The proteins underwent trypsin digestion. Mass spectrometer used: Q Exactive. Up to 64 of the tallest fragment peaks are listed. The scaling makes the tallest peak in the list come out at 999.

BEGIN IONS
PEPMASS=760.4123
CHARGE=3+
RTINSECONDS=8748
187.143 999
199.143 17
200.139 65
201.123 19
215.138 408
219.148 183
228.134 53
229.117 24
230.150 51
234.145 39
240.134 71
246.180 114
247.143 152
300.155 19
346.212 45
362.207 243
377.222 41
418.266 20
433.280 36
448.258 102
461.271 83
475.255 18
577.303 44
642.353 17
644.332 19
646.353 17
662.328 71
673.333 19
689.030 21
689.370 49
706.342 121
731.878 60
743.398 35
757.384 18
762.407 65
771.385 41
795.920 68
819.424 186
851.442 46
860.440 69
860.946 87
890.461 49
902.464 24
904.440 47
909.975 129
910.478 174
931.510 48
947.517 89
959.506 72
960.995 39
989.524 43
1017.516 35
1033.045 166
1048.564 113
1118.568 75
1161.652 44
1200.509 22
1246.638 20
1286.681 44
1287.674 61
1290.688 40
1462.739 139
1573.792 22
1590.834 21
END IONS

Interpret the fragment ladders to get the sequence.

The neutral mass calculated from the precursor m/z 760.4123 and charge 3+ is 2278.215 Da.

y series read C-terminus first; origin at water plus a proton (19.018):
y2 246.180: +227.162 = a gap, perhaps K + V
y3 377.222: +131.042 = M
y4 448.258: +71.036 = A
y5 577.303: +129.045 = E
y6 706.342: +129.039 = E
y7 819.424: +113.082 = L/I
y8 947.517: +128.093 = K
y9 1048.564: +101.047 = T
y10 1161.652: +113.088 = L/I
y11 1290.688: +129.036 = E
y13 1462.739: +172.051 = a gap, perhaps D + G
y14 1590.834: +128.095 = K
What remains between the final y ion and the whole peptide (MH+)? 688.39 = a gap that this step does not resolve

b-ion series, N-terminus onward, starting at 1.007 (a proton):
b2 215.138: +214.131 = a gap, perhaps L/I + T
b3 362.207: +147.069 = F
b4 461.271: +99.064 = V
b? 989.524: +528.253 = a gap that this step does not resolve
b? 1118.568: +129.044 = E

From b 461.271, y 1590.834 and the neutral mass: 228.12 = a gap, perhaps D + L/I, or E + V

So far the sequence reads [214.131 Da]FV[228.12 Da]K[172.051 Da]ELTKLEEAM[227.162 Da], with masses in place of the unread parts. Mass does not tell L from I, so L stands for either.

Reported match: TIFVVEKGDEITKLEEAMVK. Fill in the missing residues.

214.131 = TI (calculated 214.132)
228.12 = VE (calculated 228.111)
172.051 = GD (calculated 172.048)
227.162 = VK (calculated 227.163)
Total: 2278.213 Da calculated, 2278.215 Da from the precursor.

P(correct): 0.99
Peak identities: 187.143 (a2) | 199.143 (internal VV) | 201.123 (internal VE-CO) | 215.138 (b2) | 219.148 (internal FV-CO) | 229.117 (internal VE) | 230.150 (internal TK) | 246.180 (y2) | 247.143 (internal FV) | 346.212 (internal FVV) | 362.207 (b3) | 377.222 (y3) | 433.280 (a4) | 448.258 (y4) | 461.271 (b4) | 475.255 (internal FVVE) | 577.303 (y5) | 689.030 (y18³⁺) | 689.370 (y18³⁺ 13C) | 706.342 (y6) | 731.878 (y13²⁺) | 795.920 (y14²⁺) | 819.424 (y7) | 851.442 (y15-H2O²⁺) | 860.440 (y15²⁺) | 860.946 (y15²⁺ 13C) | 909.975 (y16²⁺) | 910.478 (y16²⁺ 13C) | 947.517 (y8) | 959.506 (y17²⁺) | 989.524 (b9) | 1017.516 (b18²⁺) | 1033.045 (y18²⁺) | 1048.564 (y9) | 1118.568 (b10) | 1161.652 (y10) | 1290.688 (y11) | 1462.739 (y13) | 1573.792 (y14-NH3) | 1590.834 (y14)